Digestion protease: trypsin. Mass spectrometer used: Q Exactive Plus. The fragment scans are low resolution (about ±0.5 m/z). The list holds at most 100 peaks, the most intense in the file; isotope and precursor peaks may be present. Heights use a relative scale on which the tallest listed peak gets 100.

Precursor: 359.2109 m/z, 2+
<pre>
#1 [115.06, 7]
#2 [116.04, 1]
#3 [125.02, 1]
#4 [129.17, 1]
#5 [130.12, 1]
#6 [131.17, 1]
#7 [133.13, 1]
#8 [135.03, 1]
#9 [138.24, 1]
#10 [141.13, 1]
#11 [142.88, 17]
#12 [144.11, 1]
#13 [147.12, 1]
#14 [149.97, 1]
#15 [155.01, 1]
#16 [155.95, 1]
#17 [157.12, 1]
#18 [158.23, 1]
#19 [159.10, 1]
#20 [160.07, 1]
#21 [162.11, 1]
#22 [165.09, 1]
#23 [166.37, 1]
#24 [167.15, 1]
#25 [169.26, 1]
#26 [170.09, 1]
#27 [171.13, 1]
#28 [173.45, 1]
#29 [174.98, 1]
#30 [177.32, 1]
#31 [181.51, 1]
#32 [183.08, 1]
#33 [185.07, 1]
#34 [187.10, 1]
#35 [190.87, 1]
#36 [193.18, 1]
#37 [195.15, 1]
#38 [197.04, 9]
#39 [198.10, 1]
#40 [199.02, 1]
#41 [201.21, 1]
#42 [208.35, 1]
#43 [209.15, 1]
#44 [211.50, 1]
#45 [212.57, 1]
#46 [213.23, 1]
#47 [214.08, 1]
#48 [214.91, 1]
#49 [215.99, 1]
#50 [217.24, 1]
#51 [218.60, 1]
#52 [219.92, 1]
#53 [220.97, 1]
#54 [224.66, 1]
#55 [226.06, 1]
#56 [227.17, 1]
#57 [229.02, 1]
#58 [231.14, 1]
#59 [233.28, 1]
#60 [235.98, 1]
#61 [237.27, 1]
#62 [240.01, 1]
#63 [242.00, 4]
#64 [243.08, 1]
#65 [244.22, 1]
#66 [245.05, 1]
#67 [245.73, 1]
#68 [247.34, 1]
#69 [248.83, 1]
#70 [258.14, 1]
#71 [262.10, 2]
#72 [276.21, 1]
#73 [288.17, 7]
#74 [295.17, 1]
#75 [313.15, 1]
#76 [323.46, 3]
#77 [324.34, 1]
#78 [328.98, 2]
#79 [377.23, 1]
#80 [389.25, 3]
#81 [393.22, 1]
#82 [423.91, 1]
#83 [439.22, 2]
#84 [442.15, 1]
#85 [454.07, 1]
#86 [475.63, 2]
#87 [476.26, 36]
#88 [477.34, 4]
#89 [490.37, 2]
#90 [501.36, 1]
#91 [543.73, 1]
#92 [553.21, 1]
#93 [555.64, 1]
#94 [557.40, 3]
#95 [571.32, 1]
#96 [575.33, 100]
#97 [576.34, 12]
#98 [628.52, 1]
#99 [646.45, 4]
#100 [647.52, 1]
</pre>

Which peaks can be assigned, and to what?
a2	115.06
b2	142.88
b3	242.00
y5^2	288.17
y3	389.25
y4	476.26
y4 isotope	477.34
y5-H2O	557.40
y5	575.33
y5 isotope	576.34
y6	646.45
y6 isotope	647.52

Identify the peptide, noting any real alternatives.
AAVSLEK 99%

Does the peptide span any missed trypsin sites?
No missed cleavages.

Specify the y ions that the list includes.
y3, y4, y5 and y6.